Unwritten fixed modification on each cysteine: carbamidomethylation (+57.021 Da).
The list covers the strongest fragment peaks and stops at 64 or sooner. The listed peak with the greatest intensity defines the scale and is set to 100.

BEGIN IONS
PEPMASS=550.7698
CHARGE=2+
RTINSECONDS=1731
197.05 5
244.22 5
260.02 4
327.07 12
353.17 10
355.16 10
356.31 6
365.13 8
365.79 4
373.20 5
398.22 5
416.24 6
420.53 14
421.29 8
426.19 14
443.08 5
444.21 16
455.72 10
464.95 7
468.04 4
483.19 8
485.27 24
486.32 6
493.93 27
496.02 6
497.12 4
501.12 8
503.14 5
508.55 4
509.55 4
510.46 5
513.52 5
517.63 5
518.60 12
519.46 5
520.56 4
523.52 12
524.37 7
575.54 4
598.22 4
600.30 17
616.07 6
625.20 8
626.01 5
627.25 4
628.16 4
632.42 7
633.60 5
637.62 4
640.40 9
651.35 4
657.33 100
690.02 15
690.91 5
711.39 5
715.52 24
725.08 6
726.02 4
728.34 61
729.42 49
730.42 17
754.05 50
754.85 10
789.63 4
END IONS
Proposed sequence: GDSLAGS[+27.9949]PVNR [strong, 90%]
Modifications: formylation on S7; Calculated mass: 1099.5258 Da; Precursor error: -0.7 ppm; Bonds covered: 5 of 10
Peak assignments: 657.33 [y6], 728.34 [y7], 485.27 [y4], 600.30 [y5], 444.21 [b5], 426.19 [b5-H2O], 355.16 [b4-H2O], 365.13 [y7++], 483.19 [b6-H2O], 416.24 [a5], 486.32 [y4 isotope], 373.20 [b4], 711.39 [y7-NH3], 598.22 [b7-H2O], 260.02 [b3]

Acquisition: Species in the dataset: Mus musculus and Rattus norvegicus. Cleavage enzyme: trypsin. Peptides were fragmented with CID. Fragment m/z values are accurate only to about 0.5.